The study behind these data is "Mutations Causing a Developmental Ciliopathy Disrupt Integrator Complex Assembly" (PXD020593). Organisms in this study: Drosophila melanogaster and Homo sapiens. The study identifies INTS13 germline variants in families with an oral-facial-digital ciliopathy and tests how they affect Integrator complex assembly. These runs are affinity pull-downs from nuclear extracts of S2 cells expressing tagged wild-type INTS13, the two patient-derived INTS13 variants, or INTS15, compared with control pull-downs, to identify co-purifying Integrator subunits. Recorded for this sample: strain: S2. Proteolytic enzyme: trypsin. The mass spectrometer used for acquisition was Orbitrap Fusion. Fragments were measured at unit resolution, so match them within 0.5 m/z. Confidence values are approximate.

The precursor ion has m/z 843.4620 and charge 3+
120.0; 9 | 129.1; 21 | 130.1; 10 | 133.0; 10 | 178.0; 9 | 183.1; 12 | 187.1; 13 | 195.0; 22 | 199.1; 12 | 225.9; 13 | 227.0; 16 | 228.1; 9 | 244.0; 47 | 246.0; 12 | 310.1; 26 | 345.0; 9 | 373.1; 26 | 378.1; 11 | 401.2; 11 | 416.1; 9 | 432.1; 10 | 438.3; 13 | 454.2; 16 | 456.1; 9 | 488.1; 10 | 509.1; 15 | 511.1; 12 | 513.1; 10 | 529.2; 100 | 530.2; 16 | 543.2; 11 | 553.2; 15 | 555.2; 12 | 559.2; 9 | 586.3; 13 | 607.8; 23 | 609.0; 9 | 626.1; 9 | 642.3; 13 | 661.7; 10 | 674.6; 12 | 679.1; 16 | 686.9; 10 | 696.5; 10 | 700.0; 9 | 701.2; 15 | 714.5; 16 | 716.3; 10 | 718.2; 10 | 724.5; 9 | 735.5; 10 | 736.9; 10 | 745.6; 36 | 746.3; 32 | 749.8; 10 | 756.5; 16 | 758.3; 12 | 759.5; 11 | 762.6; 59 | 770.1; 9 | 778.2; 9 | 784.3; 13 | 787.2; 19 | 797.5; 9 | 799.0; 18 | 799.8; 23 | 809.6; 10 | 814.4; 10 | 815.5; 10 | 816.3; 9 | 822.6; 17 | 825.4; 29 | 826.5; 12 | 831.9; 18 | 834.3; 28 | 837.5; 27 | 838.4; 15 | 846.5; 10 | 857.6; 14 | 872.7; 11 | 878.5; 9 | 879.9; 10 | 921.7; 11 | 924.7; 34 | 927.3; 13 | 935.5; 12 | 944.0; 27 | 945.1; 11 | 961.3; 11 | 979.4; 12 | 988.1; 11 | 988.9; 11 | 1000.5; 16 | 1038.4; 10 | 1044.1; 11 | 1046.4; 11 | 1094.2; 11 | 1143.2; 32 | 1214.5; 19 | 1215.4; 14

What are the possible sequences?
* DQPLVKPILEAHSSTQAALPPSTK | confident, 99%

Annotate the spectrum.
- 129.1: y1-H2O
- 227.0: b2-NH3
- 244.0: b2
- 432.1: y4
- 454.2: b4
- 529.2: y5
- 530.2: y5 M+1
- 553.2: b5
- 642.3: y6
- 758.3: b14++
- 762.6: y22+++ or y15++
- 784.3: y8
- 837.5: precursor-H2O+++
- 924.7: y18++
- 944.0: b18++
- 1000.5: b19++
- 1143.2: y22++